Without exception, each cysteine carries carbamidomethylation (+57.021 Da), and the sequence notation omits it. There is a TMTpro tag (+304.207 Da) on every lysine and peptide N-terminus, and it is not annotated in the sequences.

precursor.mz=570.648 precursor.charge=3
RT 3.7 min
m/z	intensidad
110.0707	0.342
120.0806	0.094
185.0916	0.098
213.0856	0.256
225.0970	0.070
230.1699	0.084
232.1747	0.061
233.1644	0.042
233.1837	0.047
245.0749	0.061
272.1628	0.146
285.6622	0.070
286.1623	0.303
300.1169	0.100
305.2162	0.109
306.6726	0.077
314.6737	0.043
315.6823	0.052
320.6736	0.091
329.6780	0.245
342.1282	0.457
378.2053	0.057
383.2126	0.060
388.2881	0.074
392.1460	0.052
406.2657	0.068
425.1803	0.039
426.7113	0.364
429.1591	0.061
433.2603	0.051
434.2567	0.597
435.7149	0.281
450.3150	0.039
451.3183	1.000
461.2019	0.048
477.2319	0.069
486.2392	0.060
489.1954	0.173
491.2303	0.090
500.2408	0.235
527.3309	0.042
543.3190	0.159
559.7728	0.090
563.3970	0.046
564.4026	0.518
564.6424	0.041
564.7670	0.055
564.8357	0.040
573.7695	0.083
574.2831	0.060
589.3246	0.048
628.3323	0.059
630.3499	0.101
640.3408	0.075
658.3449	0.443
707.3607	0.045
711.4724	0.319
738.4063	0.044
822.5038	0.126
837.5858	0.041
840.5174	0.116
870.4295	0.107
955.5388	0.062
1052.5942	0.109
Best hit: EHSPDEFIK, secure
Explained intensity: 83%
Backbone bonds with an ion: 8 of 8
Protein's organism: Homo sapiens
Residues the ladder does not order: none
What each peak is: immonium H 110.0707; immonium F 120.0806; int(SP) 185.0916; int(PD) 213.0856; int(HS) 225.0970; int(DE) 245.0749; b2++ 286.1623; int(SPD) 300.1169; whole tag 305.2162; b3-H2O++ 320.6736; b3++ 329.6780; int(PDE) 342.1282; b4++ 378.2053; int(DEF) 392.1460; a1 406.2657; b5-H2O++ 426.7113; int(SPDE) 429.1591; b1 434.2567; b5++ 435.7149; y1 451.3183; int(PDEF) 489.1954; b6-H2O++ 491.2303; b6++ 500.2408; a2 543.3190; y2 564.4026; parent-H2O+++ 564.6424; b7-H2O++ 564.7670; b7++ 573.7695; a3 630.3499; b3-H2O 640.3408; b3 658.3449; y3 711.4724; y4-H2O 822.5038; y4 840.5174; b5 870.4295; y5 955.5388; y6 1052.5942

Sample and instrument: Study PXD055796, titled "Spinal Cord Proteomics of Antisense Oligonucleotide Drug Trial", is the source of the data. organism=Homo sapiens. The digesting enzyme was trypsin. The peptide ions were fragmented by HCD; the mass spectrometer was Orbitrap Astral.